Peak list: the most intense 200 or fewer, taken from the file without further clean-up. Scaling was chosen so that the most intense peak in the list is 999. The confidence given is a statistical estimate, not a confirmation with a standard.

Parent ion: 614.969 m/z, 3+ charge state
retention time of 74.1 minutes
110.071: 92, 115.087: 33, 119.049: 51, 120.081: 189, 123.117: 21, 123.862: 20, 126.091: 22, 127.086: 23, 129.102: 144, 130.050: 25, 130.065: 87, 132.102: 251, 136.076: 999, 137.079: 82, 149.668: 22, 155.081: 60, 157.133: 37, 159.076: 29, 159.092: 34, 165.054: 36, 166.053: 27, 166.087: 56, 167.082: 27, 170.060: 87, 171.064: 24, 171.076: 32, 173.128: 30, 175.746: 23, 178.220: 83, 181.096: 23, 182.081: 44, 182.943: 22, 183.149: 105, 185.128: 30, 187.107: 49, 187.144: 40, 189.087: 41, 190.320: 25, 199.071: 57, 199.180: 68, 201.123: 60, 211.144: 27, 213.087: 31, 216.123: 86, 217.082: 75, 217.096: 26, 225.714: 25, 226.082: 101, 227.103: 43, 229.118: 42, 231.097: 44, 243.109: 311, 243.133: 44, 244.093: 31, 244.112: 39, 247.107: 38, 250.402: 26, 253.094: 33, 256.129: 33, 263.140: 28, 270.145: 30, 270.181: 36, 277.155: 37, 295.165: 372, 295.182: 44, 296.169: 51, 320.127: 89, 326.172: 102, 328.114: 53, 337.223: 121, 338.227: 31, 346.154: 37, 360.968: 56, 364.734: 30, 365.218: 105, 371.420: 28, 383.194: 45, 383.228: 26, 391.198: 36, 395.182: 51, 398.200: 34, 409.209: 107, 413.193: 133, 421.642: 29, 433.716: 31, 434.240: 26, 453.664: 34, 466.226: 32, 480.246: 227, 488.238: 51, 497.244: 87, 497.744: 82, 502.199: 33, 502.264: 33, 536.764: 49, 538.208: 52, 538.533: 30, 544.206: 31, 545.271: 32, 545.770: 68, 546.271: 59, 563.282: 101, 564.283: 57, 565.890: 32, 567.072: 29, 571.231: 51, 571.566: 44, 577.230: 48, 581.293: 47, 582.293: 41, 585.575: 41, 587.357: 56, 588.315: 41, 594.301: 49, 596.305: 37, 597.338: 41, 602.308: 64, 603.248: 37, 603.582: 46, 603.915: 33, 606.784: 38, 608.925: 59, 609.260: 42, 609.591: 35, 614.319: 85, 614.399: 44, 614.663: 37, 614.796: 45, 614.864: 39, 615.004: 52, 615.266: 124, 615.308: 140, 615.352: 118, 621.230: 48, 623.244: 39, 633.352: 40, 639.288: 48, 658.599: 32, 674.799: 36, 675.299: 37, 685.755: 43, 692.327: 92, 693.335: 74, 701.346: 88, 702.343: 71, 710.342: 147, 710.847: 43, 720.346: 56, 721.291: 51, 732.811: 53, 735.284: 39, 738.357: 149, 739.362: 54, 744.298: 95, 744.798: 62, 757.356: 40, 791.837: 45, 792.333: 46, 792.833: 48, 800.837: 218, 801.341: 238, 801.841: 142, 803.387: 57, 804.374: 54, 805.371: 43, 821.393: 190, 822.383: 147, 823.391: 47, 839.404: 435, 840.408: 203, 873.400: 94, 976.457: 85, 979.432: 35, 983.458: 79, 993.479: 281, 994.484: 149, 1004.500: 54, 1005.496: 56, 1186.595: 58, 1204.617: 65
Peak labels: 132.102 y1 +L, 295.165 y2 +Y, 1004.500 y9, 1204.617 y11 +VT, 413.193 b3 +QFH, 639.288 b5 +PE, 738.357 b6 +V, 839.404 b7 +T, 993.479 b9 +PG, 497.244 b9^2, 545.770 b10^2 +P, 602.308 b11^2 +I, 710.342 b13^2 +DT, 277.155 y2-H2O, 395.182 b3-H2O, 720.346 b6-H2O, 821.393 b7-H2O, 822.383 b7-NH3, 976.457 b9-NH3, 488.238 b9-H2O^2, 536.764 b10-H2O^2, 1186.595 b11-NH3, 701.346 b13-H2O^2, 127.086 PG-CO internal, 155.081 PG internal, 173.128 VT-CO internal, 183.149 PI-CO internal, 189.087 DT-CO internal, 199.071 DT-H2O internal, 201.123 VT internal, 211.144 PI internal, 213.087 TE-H2O internal, 217.082 DT internal, 227.103 PE internal, 229.118 EV internal, 231.097 TE internal, 256.129 TPG internal, 326.172 PEV internal, 365.218 PGPI internal, 383.194 GPID internal, 480.246 PGPID internal, 581.293 PEVTPG internal, 110.071 immonium H, 120.081 immonium F, 136.076 immonium Y, 137.079 immonium Y+i, 296.169 y2+i, 497.744 b9^2+i, 546.271 b10^2+i, 710.847 b13^2+i, 739.362 b6+i, 823.391 b7-NH3+i, 840.408 b7+i, 994.484 b9+i, 1005.496 y9+i
Possible sequences: {"QFHPEVTPGPIDTEYL": 0.99}
Mods: none; Formula: C85H123N19O27; Calculated monoisotopic mass: 1841.8836 Da; Intensity explained: 48%; Bond coverage: 10 of 15; Protein: Carbamoyl-phosphate synthase [ammonia], mitochondrial (CPS1, P31327); Order not shown by the fragments: Q1-H3, P4-E5, P8-G9, D12-T13

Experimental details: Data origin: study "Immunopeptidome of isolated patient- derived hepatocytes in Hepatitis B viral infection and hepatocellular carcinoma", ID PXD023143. Sample organism: Homo sapiens. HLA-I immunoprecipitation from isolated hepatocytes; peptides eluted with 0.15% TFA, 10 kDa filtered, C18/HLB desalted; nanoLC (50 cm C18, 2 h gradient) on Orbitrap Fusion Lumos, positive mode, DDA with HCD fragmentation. Conditions of this sample: extract: HLA-I bound peptides (immunoprecipitation). The peptides were measured without protease digestion. The instrument was Orbitrap Fusion Lumos, and the fragmentation method was HCD.